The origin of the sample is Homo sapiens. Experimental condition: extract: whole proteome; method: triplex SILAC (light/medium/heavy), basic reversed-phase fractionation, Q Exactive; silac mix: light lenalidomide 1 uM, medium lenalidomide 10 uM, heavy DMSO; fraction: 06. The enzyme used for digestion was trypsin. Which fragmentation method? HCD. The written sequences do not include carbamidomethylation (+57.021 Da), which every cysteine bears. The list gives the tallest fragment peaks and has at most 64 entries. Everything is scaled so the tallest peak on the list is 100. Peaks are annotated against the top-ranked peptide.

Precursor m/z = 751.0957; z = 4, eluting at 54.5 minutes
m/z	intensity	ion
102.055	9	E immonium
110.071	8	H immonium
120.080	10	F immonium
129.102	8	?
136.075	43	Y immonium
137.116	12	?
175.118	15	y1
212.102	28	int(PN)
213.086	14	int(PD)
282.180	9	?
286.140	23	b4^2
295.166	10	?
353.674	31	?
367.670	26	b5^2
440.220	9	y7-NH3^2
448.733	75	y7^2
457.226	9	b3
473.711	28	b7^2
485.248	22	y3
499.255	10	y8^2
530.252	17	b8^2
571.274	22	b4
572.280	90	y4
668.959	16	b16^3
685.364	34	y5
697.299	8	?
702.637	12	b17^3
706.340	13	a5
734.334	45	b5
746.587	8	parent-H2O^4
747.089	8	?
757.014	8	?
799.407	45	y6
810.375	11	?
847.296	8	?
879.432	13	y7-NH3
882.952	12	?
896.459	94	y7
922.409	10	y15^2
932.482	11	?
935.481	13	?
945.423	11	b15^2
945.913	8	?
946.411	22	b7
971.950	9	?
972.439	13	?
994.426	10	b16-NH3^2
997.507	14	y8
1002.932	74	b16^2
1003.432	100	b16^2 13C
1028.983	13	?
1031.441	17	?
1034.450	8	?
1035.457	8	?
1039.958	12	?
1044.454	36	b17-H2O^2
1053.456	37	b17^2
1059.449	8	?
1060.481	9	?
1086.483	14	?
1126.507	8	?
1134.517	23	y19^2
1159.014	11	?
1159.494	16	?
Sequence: YRHNYPDLVERDCNGDTPNLSFYR - very high, 99%
Mods: only the fixed ones | Molecular formula: C130H189N39O42S | Calculated monoisotopic mass: 3000.3573 Da | Cleavages seen: 14 of 23 | Protein: Opioid growth factor receptor (OGFR, Q9NZT2) | Protein positions: 75-98 | Measured neutral mass: 3000.354 Da | Order not shown by the fragments: Y1-H3, P6-D7, E10-G15, F22-Y23